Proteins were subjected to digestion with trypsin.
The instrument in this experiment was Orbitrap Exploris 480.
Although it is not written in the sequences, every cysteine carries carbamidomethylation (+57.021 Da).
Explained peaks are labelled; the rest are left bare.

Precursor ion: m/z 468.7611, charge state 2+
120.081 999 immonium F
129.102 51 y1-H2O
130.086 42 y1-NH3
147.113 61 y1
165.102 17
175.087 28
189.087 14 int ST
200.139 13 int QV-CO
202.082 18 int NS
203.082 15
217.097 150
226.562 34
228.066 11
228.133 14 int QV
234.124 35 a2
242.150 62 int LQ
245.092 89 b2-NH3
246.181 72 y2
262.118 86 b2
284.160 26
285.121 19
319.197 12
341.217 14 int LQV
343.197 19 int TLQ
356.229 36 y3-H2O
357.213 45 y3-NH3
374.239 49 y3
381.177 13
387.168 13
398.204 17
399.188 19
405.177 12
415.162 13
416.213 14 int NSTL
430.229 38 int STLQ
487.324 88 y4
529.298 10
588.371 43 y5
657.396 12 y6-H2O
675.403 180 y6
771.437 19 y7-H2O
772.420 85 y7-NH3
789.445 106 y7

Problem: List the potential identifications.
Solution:
#1 FNSTLQVK - 0.99

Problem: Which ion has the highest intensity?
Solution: The ion at m/z 120.081 is immonium F, corresponding to the immonium ion of phenylalanine.

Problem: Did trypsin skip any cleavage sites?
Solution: No site was missed.